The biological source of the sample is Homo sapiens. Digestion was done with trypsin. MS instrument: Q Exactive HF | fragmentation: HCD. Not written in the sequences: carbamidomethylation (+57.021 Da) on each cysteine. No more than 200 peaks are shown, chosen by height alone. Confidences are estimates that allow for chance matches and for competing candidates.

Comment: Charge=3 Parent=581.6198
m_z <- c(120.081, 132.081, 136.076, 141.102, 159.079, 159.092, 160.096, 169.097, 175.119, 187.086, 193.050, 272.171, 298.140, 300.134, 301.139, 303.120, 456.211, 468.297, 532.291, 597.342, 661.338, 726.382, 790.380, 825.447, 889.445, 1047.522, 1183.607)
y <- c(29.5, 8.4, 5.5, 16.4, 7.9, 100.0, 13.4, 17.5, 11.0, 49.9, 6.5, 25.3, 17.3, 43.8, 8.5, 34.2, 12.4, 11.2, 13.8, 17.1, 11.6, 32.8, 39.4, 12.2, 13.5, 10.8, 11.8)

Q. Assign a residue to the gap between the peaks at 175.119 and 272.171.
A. The gap comes to 97.052. The residue that fits is proline (P), residue mass 97.053.

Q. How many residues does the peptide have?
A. 15 residues.

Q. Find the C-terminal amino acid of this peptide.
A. R = arginine.

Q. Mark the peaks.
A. y1 at 175.119; y2 at 272.171; y4 at 532.291; y5 at 661.338; y6 at 790.380; y7 at 889.445; y9 at 1047.522; b2 at 300.134; y6-CH4SO at 726.382; y7-CH4SO at 825.447; int(PA-CO) at 141.102; int(PA) at 169.097; int(PAE) at 298.140; int(PAESA) at 456.211; W immonium at 159.092; W immonium isotope at 160.096; b2 isotope at 301.139

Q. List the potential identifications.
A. [+42.0106]-AWVPAESAVEELM[+15.9949]PR
Estimated probability: 99%

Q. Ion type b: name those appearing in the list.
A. b2.